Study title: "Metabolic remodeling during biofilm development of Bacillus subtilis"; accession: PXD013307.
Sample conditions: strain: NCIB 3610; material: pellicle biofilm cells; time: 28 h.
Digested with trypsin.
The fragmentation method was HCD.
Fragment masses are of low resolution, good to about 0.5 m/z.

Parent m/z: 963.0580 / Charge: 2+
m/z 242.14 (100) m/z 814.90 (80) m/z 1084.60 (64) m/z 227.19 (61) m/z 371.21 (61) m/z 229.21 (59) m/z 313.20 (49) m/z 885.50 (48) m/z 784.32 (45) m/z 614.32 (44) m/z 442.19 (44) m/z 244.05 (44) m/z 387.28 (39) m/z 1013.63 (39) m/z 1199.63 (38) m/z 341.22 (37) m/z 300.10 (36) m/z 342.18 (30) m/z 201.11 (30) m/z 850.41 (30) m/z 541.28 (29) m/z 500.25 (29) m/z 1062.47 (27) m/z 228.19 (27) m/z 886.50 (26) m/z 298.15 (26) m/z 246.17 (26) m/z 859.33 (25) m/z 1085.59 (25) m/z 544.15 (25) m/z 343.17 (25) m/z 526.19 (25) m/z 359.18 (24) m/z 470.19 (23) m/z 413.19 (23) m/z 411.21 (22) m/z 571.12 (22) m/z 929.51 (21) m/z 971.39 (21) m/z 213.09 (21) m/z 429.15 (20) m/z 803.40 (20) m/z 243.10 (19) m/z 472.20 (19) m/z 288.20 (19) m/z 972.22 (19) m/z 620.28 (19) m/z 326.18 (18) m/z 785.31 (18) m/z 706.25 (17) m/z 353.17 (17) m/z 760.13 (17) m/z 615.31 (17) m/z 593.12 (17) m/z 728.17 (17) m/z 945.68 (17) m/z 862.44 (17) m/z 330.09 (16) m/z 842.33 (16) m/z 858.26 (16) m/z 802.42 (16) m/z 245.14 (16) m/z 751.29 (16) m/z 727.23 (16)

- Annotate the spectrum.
  246.17 y2 +VK, 359.18 y3 +L, 472.20 y4 +I, 858.26 y7 +EEQ, 971.39 y8 +L, 1084.60 y9 +I, 1199.63 y10 +D, 814.90 y14++, 850.41 y15++ +A, 227.19 b2 +II, 298.15 b3 +A, 526.19 b5 +PM, 341.22 y3-H2O, 1085.59 y9 isotope

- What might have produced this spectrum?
  IIAPMLSDILEEQILVK
Reliability: firm